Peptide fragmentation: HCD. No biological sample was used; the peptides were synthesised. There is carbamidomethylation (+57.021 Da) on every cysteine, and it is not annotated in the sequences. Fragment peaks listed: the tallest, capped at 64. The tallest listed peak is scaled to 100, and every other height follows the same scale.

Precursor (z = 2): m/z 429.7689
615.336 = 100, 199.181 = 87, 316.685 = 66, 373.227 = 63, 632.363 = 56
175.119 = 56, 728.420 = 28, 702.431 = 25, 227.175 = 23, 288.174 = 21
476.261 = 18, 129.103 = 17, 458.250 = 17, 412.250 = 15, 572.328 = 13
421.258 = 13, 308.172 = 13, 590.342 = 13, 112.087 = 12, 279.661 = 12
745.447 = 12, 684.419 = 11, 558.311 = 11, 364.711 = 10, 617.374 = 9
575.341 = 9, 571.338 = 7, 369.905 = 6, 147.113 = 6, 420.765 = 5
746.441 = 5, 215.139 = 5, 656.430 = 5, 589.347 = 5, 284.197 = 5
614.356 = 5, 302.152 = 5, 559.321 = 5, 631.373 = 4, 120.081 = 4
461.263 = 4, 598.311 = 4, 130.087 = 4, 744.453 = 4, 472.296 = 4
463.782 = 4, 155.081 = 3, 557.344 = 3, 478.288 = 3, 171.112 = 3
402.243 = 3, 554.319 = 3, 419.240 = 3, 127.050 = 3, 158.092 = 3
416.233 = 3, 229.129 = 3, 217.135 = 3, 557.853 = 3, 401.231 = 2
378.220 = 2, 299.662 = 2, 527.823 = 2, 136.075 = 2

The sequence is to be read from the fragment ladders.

The precursor at m/z 429.7689, charge 2+, has a neutral mass of 857.523 Da.

y series, read from the C-terminus, beginning at water plus a proton (19.018):
y1 175.119: +156.101 = R
y3 478.288: +303.169 = perhaps F + R (order unknown)
y4 575.341: +97.053 = P
y5 632.363: +57.022 = G
y6 745.447: +113.084 = L/I
End of the y ladder to MH+: 113.08 = L/I

b ladder from the N-terminus, baseline proton = 1.007:
b2 227.175: +226.168 = maybe L/I + L/I
b3 284.197: +57.022 = G
b(n) 684.419: +400.222 = a stretch that the mass alone does not identify
Step from the final b ion to the whole peptide (MH+ - H2O): 156.10 = R

Partial sequence: LLGP[303.169 Da]R. L is written for L/I.

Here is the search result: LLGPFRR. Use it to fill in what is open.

The gap of 303.169 is FR, calculated 303.170.
Peptide mass: 857.524 Da (calculated).

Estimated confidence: 98%
Ions assigned:
175.119,y1
478.288,y3
575.341,y4
288.174,y4++
632.363,y5
316.685,y5++
745.447,y6
373.227,y6++
227.175,b2
284.197,b3
684.419,b6
158.092,y1-NH3
461.263,y3-NH3
558.311,y4-NH3
279.661,y4-NH3++
615.336,y5-NH3
308.172,y5-NH3++
728.420,y6-NH3
364.711,y6-NH3++
199.181,a2
420.765,parent-H2O++
421.258,parent-NH3++
155.081,int. GP
171.112,int. LG
302.152,int. GPF
401.231,int. PFR
458.250,int. GPFR
112.087,Imm-R-NH3
120.081,Imm-F